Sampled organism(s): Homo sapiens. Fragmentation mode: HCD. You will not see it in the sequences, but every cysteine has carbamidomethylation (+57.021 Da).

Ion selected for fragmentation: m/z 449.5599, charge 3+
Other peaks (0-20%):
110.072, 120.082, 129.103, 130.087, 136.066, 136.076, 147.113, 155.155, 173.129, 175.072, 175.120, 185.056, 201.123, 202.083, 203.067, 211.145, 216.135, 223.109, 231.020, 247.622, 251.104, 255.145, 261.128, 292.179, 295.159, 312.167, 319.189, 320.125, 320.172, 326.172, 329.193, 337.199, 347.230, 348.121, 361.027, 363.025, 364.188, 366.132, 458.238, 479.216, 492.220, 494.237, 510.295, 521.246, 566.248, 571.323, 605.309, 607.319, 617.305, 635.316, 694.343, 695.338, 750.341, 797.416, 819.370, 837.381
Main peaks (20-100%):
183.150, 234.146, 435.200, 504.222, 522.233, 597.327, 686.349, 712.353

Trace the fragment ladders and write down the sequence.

The precursor has m/z 449.5599 and charge 3+, which gives a neutral mass of 1345.658 Da.

y series, read from the C-terminus, starting from water plus a proton (19.018):
y1 147.113: +128.095 = K
y2 234.146: +87.033 = S
y3 347.230: +113.084 = L/I
y4 510.295: +163.065 = Y
y5 597.327: +87.032 = S
y6 712.353: +115.026 = D
What is left from the last y ion to MH+: 634.31 = a stretch of undetermined residues

b series from the N-terminal end, starting value H+ (1.007):
b2 320.172: +319.165 = perhaps R + Y (order unknown)
b3 435.200: +115.028 = D
b4 522.233: +87.033 = S
b5 635.316: +113.083 = L/I
b6 750.341: +115.025 = D
b7 837.381: +87.040 = S

Putting the steps together: [319.165 Da]DSLDSYLSK. This is not a full sequence. L stands for leucine or isoleucine, which have the same mass.

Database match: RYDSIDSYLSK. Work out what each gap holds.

319.165 Da is RY, whose residues add up to 319.164.
The peptide's calculated mass is 1345.651 Da.

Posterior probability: 99%
Peaks accounted for:
147.113 → y1
234.146 → y2
347.230 → y3
510.295 → y4
597.327 → y5
712.353 → y6
320.172 → b2
435.200 → b3
522.233 → b4
635.316 → b5
750.341 → b6
837.381 → b7
129.103 → y1-H2O
130.087 → y1-NH3
216.135 → y2-H2O
694.343 → y6-H2O
504.222 → b4-H2O
617.305 → b5-H2O
819.370 → b7-H2O
292.179 → a2
494.237 → a4
607.319 → a5
173.129 → internal SI-CO
175.072 → internal DS-CO
185.056 → internal DS-H2O
201.123 → internal SI
203.067 → internal DS
223.109 → internal SY-CO
251.104 → internal SY
348.121 → internal YDS-H2O
364.188 → internal SYL
366.132 → internal YDS
479.216 → internal YDSI
136.076 → imm(Y)